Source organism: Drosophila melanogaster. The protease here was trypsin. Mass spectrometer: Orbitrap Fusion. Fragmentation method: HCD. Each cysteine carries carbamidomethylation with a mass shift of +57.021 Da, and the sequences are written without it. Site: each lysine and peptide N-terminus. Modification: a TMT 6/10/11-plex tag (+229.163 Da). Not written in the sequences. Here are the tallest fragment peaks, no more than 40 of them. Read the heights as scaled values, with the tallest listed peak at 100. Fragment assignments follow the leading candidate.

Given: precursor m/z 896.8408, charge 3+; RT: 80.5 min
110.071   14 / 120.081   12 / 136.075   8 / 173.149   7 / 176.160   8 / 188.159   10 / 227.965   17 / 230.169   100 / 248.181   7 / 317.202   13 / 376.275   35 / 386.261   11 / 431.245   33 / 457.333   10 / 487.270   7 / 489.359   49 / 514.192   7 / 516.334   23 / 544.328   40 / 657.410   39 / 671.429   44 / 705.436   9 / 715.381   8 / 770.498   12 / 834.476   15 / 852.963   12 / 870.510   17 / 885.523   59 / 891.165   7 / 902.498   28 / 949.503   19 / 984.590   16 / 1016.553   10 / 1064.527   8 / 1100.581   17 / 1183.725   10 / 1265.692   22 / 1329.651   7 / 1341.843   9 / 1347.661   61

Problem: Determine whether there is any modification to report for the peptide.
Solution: No, none.

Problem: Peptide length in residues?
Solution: 17 residues.

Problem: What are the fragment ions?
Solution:
376.275	y1
489.359	y2
705.436	y4
834.476	y5
949.503	y6
1064.527	y7
1347.661	y9
852.963	y10²⁺
902.498	y11²⁺
1016.553	y13²⁺
317.202	b1
431.245	b2
544.328	b3
657.410	b4
770.498	b5
885.523	b6
984.590	b7
1341.843	b8
671.429	b8²⁺
870.510	b11²⁺
1100.581	b15²⁺
1329.651	y9-H2O
516.334	a3
891.165	precursor-NH3³⁺
457.333	int(VK)
514.192	int(PWDD)
230.169	tag ion

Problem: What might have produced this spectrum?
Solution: SNIILDVKPWDDETDLK - 99%

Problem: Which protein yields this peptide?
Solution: Probable elongation factor 1-delta (eEF1delta, Q9VL18), residues 171 to 187.

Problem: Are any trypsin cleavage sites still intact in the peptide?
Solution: Missed sites: 0.

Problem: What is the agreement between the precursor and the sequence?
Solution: The mass error is +0.6 ppm, as the calculated m/z is 896.8403.

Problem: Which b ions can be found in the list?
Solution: b1, b2, b3, b4, b5, b6, b7, b8, b11 and b15.